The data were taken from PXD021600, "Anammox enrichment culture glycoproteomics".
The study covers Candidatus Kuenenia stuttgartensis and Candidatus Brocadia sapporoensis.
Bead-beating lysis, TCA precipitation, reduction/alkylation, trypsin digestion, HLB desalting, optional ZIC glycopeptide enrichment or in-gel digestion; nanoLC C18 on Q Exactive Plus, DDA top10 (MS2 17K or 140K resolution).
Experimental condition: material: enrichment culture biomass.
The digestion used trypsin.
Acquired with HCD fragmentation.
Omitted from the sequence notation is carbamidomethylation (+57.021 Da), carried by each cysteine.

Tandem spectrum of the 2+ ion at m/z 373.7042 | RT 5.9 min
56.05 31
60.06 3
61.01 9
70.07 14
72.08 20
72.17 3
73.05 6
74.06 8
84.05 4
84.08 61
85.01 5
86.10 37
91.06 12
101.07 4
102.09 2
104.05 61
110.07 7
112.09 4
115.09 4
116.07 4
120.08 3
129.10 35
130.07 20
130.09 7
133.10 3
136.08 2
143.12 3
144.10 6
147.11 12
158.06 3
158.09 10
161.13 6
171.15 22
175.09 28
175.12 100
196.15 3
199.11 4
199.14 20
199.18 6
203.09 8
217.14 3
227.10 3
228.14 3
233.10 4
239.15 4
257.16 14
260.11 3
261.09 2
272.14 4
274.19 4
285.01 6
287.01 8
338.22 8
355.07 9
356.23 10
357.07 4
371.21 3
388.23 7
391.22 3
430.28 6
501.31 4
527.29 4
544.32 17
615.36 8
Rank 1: MAGVVRN
Match probability: 0.30
Observed mass: 745.394 Da
Peak labels: 72.08 (V immonium), 104.05 (M immonium), 112.09 (R-NH3 immonium), 175.09 (a2+), 203.09 (b2+), 228.14 (internal-AGV), 260.11 (b3+), 272.14 (y2-NH3+), 371.21 (y3-NH3+), 388.23 (y3+), 527.29 (y5-NH3+), 544.32 (y5+), 615.36 (y6+)